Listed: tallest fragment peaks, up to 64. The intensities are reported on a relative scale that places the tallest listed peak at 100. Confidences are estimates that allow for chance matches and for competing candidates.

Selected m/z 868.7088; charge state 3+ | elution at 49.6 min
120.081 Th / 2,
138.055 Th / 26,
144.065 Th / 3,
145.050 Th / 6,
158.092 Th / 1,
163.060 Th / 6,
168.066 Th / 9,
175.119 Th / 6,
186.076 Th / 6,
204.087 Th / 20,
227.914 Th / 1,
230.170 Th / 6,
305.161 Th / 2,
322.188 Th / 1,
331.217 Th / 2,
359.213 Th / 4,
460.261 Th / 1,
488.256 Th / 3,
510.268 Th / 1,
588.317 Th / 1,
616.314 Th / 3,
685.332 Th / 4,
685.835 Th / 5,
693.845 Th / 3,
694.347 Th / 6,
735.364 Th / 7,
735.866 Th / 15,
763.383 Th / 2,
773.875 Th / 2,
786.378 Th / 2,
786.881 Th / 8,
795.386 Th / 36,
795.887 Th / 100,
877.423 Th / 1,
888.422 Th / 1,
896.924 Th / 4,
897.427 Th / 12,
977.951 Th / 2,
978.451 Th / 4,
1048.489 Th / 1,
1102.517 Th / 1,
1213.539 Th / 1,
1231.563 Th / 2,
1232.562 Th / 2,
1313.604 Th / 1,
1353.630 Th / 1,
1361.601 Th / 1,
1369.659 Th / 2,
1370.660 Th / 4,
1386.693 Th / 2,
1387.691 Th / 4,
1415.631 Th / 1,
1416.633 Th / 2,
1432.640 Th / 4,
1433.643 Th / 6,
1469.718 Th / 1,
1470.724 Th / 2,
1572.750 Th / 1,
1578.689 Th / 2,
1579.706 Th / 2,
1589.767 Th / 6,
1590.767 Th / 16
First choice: (tmt)-EEQFN(HexNAc2Hex5)STFR selected as M+1 (90%)
Modifications: a TMT 6/10/11-plex tag on the N-terminus and an N-glycan of composition HexNAc2Hex5 on N5
Molecular formula: C104[13C]4H168N17[15N]O55
Theoretical neutral mass: 2602.1007 Da
Bond coverage: 7 of 8
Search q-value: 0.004
From protein: Immunoglobulin heavy constant gamma 2 (IGHG2, P01859)
Location: 172-180
Organism: Homo sapiens
Observed mass: 2603.105 Da (M+1 peak)
Residues whose order the peaks leave open: S6-T7
Fragment assignments: 120.081 (immonium F); 138.055 (HexNAc fragment); 144.065 (HexNAc fragment); 158.092 (y1-NH3); 168.066 (HexNAc-2H2O); 175.119 (y1); 186.076 (HexNAc-H2O); 204.087 (HexNAc); 230.170 (whole tag); 305.161 (y2-NH3); 322.188 (y2); 331.217 (a1); 359.213 (b1); 460.261 (a2); 488.256 (b2); 510.268 (y4); 588.317 (a3); 616.314 (b3); 693.845 (Y0^2+); 694.347 (Y0^2+ M+1); 763.383 (b4); 795.386 (Y1^2+); 795.887 (Y1^2+ M+1); 877.423 (b5); 896.924 (Y2^2+); 897.427 (Y2^2+ M+1); 977.951 (Y3^2+); 978.451 (Y3^2+ M+1); 1048.489 (b7-NH3); 1386.693 (Y0); 1387.691 (Y0 M+1); 1589.767 (Y1); 1590.767 (Y1 M+1)

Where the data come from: The sample is from Homo sapiens. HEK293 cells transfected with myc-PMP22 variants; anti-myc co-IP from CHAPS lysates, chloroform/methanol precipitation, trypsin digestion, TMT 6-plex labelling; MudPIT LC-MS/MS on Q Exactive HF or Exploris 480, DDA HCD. Experimental condition: strain: HEK293; material: cell lysate; treatment: anti-myc co-immunoprecipitation (PMP22 bait); extract: anti-myc immunoprecipitate; method: TMT 6-plex, MudPIT LC-MS/MS. Proteolysis was carried out with trypsin. Tandem mass spectra were obtained by HCD.